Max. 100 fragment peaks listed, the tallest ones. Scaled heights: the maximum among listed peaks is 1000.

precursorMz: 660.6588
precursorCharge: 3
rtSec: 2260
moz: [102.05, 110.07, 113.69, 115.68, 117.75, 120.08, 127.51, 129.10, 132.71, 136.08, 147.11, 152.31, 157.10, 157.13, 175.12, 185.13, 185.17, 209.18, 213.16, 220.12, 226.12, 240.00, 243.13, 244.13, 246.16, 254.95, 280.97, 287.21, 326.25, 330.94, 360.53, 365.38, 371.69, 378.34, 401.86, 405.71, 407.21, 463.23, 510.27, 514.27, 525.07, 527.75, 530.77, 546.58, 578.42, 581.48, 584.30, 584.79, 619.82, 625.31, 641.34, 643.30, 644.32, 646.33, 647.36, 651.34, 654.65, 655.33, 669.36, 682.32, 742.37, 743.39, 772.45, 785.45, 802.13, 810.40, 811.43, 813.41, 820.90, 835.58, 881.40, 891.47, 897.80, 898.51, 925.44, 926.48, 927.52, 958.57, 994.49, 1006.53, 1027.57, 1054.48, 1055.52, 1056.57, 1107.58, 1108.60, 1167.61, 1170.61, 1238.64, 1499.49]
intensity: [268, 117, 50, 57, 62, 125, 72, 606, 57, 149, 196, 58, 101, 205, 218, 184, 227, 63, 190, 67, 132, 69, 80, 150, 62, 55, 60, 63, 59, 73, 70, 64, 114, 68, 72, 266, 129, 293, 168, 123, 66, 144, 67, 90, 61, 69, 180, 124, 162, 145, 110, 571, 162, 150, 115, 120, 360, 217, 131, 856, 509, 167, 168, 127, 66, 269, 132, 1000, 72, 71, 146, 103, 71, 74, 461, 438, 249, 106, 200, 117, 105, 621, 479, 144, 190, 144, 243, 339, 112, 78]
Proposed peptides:
#1 (ac)-RDTVEVALEDKGDSTFR, confident, 99%
Elemental formula: C83H134N24O32
Calculated monoisotopic mass: 1978.9596 Da
Precursor error: -2.5 ppm
Share of listed intensity explained: 51%
Backbone bonds with an ion: 11 of 16
Ions assigned: y1 (175.12) | y4 (510.27) | y5 (625.31) | y6 (682.32) | y7 (810.40) | y7++ (405.71) | y8 (925.44) | y8++ (463.23) | y9 (1054.48) | y9++ (527.75) | b4 (514.27) | b5 (643.30) | b6 (742.37) | b6++ (371.69) | b7 (813.41) | b7++ (407.21) | b8 (926.48) | b9 (1055.52) | b15-H2O++ (820.90) | prec-H2O+++ (654.65) | int(AL-CO) (157.13) | int(AL) (185.13) | int(LE) (243.13) | int(DK) (244.13) | immonium E (102.05) | immonium F (120.08)

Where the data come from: Source species: Homo sapiens. Digestion of the proteins employed trypsin. MS2 fragmentation method: HCD.